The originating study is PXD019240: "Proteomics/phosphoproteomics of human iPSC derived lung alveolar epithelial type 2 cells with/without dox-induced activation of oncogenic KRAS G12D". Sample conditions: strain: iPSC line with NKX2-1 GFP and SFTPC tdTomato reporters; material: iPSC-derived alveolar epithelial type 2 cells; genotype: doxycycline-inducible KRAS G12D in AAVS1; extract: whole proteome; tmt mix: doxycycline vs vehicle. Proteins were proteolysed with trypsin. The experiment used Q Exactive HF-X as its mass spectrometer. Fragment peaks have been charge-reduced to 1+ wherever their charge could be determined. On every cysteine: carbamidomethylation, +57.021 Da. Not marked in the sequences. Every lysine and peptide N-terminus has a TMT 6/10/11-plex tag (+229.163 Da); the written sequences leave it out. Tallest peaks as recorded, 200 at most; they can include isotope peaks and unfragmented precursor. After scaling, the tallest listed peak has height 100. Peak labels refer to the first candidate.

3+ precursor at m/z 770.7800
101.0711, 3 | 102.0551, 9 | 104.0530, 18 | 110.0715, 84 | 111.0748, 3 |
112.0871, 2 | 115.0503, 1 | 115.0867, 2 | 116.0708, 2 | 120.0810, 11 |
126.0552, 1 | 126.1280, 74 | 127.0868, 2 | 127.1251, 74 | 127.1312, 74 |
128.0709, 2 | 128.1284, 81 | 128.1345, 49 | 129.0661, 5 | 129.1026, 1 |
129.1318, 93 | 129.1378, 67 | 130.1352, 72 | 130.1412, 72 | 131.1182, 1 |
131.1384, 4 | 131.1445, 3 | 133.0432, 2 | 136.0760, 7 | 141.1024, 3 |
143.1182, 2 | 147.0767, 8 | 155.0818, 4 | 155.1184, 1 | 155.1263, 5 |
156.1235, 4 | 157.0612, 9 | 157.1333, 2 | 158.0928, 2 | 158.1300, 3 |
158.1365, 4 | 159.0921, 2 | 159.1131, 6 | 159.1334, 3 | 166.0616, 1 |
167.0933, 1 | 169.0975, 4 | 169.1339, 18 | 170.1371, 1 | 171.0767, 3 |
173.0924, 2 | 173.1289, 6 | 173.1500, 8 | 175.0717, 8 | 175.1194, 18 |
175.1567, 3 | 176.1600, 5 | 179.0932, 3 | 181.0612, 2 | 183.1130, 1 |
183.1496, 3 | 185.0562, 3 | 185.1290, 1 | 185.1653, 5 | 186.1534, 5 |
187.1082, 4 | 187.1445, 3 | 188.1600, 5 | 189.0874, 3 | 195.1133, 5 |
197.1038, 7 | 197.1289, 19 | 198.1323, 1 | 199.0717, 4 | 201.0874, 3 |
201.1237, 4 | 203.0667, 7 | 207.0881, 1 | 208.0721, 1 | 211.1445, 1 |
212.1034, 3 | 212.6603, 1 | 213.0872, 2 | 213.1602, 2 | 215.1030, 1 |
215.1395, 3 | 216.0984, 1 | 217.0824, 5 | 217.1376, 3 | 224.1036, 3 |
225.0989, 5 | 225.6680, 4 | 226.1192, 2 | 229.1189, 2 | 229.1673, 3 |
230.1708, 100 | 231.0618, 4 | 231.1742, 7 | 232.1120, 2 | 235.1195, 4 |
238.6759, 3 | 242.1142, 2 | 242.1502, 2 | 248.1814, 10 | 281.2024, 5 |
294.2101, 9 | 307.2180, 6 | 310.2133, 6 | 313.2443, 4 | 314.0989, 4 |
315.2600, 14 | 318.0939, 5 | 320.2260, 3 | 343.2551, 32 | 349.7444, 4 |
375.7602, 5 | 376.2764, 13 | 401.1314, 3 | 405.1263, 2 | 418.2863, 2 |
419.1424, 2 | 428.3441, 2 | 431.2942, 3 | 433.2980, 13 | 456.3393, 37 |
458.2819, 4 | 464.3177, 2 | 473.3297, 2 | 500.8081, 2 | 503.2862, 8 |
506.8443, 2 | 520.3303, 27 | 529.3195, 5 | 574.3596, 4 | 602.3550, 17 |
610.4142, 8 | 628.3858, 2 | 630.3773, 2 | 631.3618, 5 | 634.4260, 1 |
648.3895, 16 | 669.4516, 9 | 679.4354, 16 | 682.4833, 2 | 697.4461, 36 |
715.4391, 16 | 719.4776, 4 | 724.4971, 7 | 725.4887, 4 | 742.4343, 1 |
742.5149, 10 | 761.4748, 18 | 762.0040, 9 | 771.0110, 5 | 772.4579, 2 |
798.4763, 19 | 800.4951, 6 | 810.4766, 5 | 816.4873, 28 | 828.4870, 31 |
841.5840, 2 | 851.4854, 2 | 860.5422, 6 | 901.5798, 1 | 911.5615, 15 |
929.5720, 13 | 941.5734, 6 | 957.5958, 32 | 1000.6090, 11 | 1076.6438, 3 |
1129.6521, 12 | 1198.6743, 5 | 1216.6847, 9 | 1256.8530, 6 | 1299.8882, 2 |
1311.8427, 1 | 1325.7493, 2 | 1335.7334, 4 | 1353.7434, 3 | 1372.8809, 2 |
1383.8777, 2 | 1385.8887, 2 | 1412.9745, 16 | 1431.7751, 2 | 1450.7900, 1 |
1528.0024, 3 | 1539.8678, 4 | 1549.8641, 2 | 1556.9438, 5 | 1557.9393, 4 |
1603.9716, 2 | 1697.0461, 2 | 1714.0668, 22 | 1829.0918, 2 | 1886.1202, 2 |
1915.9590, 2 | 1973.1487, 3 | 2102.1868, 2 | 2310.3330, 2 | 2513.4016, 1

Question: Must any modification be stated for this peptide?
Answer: No modifications to list.

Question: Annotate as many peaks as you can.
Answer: cleaved tag 230.1708, reporter ion 129.1318, immonium H 110.0715, reporter ion 128.1284, reporter ion 126.1280, reporter ion 127.1251, reporter ion 127.1312, reporter ion 130.1412, reporter ion 130.1352, reporter ion 129.1378, reporter ion 128.1345, y7 957.5958, b1 343.2551, b5 816.4873, y3 520.3303, b5-H2O 798.4763, y5 761.4748, b3 602.3550, y4 648.3895, b4 715.4391, b6-H2O 911.5615, a1 315.2600, y1 376.2764, y2 433.2980, b6 929.5720, b8 1129.6521, b7 1000.6090, b9 1216.6847, immonium E 102.0551, b2 503.2862, cleaved tag M+1 231.1742, int PVL 310.2133, y6 860.5422, y4-NH3 631.3618, b9-H2O 1198.6743, reporter ion 131.1384, a3 574.3596, b10-H2O 1335.7334, y8-H2O 1076.6438, immonium Q 101.0711, reporter ion 131.1445, immonium H M+1 111.0748, b10 1353.7434, a10 1325.7493, p 2310.3330, immonium C(cam) 133.0432, y4-H2O 630.3773, b12 1549.8641, b11 1450.7900, a6 901.5798

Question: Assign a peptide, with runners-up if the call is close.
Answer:
1. ICVITLAESHPVLQSGK	secure, 99%

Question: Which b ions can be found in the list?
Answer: b1, b2, b3, b4, b5, b6, b7, b8, b9, b10, b11 and b12.

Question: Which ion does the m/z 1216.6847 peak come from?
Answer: The signal at m/z 1216.6847 corresponds to b9, namely the first 9 residues (ICVITLAES), charge 1+.